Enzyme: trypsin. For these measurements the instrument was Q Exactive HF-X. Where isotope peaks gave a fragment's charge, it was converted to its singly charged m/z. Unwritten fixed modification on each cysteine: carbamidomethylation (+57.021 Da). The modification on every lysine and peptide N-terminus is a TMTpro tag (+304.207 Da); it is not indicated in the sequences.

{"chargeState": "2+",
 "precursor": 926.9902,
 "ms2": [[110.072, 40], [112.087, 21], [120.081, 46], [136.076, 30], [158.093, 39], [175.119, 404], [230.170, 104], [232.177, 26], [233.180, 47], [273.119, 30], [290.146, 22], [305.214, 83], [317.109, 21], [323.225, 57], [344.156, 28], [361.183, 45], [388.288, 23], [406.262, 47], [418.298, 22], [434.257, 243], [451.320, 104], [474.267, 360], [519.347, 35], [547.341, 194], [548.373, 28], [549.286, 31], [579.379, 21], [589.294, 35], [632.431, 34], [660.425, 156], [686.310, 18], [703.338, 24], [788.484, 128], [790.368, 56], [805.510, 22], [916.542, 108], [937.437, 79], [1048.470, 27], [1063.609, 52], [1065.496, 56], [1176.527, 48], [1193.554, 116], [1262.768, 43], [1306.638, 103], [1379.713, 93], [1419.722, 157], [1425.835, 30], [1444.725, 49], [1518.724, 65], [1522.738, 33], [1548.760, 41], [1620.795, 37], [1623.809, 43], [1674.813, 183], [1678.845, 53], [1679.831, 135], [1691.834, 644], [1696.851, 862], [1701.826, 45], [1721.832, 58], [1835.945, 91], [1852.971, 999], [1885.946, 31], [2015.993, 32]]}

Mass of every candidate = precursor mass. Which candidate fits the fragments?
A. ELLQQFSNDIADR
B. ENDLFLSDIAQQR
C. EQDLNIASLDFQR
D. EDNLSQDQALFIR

Candidate A: ELLQQFSNDIADR.

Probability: 0.99
Peak labels: y1+ = 175.119 | y2+ = 290.146 | y3+ = 361.183 | y4+ = 474.267 | y5+ = 589.294 | y6+ = 703.338 | y7+ = 790.368 | y8+ = 937.437 | y9+ = 1065.496 | y10+ = 1193.554 | y11+ = 1306.638 | y12+ = 1419.722 | b1+ = 434.257 | b2+ = 547.341 | b3+ = 660.425 | b4+ = 788.484 | b5+ = 916.542 | b6+ = 1063.609 | b9+ = 1379.713 | y1-NH3+ = 158.093 | y2-NH3+ = 273.119 | y3-NH3+ = 344.156 | y6-NH3+ = 686.310 | y9-NH3+ = 1048.470 | y10-NH3+ = 1176.527 | a1+ = 406.262 | a2+ = 519.347 | a3+ = 632.431 | precursor+ = 1852.971 | internal-SND = 317.109 | Imm-R-NH3 = 112.087 | Imm-F = 120.081 | whole tag = 305.214